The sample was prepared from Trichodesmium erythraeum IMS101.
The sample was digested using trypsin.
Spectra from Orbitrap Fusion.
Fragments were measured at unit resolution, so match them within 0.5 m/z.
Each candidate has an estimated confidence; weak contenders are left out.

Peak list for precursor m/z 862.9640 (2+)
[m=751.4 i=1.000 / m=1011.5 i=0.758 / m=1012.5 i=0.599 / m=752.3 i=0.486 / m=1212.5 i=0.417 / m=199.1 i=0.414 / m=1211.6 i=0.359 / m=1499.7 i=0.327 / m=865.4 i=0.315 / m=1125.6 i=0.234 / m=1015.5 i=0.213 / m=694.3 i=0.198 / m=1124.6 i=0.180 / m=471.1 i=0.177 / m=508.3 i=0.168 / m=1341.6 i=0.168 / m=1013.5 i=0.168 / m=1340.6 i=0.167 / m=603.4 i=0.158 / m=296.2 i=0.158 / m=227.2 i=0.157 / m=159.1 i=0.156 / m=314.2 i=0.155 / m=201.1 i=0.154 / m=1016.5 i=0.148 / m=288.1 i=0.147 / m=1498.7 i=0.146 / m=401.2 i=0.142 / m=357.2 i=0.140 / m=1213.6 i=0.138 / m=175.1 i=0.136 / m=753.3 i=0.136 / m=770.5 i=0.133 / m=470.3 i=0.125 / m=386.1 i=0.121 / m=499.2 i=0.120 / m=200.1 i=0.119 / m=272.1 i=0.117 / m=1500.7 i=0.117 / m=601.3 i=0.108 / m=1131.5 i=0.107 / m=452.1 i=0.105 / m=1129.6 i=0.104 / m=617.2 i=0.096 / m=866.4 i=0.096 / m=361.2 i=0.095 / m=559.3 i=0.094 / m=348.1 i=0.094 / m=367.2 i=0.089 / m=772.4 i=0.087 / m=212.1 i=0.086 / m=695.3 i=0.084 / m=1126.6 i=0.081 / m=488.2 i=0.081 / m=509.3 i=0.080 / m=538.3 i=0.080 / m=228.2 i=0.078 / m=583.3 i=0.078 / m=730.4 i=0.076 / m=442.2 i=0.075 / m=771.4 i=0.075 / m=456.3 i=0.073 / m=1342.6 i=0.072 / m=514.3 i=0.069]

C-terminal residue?
R = arginine.

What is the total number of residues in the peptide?
It has 16 residues.

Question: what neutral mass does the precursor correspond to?
With 1.00728 as the proton mass, (m/z − 1.00728) × 2 = 1723.913 Da.

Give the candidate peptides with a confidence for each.
LISAESLFIGGEFSVR [confident]

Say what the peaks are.
175.1 [y1] | 199.1 [a2] | 227.2 [b2] | 296.2 [b3-H2O] | 314.2 [b3] | 357.2 [a4] | 361.2 [y3] | 367.2 [b4-H2O] | 508.3 [y4] | 514.3 [b5] | 583.3 [b6-H2O] | 601.3 [b6] | 694.3 [y6] | 695.3 [y6 M+1] | 751.4 [y7] | 752.3 [y7 M+1] | 1011.5 [y9] | 1012.5 [y9 M+1] | 1124.6 [y10] | 1211.6 [y11] | 1340.6 [y12] | 1341.6 [y12 M+1] | 1498.7 [y14]

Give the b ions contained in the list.
b2, b3, b5 and b6.

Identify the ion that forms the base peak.
The m/z 751.4 peak is y7, meaning the last 7 residues (GGEFSVR), charge 1+.

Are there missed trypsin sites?
Missed cleavages: none.

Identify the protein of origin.
Phycobilisome linker polypeptide (Tery_4105, Q10XB1), residues 45 to 60.